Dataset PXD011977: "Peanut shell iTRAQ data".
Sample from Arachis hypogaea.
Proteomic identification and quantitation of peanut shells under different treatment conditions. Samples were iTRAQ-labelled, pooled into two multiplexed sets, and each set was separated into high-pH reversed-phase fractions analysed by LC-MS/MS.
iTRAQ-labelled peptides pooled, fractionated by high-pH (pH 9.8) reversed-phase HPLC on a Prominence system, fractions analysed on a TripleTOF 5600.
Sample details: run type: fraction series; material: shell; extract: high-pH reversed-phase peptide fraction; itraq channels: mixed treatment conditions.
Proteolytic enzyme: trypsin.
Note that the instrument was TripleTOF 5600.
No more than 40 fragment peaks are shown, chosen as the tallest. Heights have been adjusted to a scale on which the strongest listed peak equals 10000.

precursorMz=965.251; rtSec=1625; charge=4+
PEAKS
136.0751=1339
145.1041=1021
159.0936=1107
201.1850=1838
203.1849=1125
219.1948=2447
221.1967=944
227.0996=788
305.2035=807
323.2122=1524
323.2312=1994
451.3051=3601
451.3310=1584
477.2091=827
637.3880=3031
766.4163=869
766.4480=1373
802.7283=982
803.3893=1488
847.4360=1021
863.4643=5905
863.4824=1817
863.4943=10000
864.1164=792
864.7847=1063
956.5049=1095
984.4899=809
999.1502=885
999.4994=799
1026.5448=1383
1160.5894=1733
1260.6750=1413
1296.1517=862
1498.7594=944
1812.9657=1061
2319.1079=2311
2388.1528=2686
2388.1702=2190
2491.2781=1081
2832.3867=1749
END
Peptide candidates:
  (itraq8)-K(itraq8)VGGSNHSHATQDLYDSIAAGNYPEWK(itraq8) [weak]
Fragment assignments:
- Imm-Y, 136.0751
- Imm-W, 159.0936
- y2+, 637.3880
- y3+, 766.4480
- b17+++, 802.7283
- y4+, 863.4943
- b19+++, 864.1164
- b23+++, 999.1502
- y5+, 1026.5448
- b12+, 1812.9657
- b17-H2O+, 2388.1702
- b22+, 2832.3867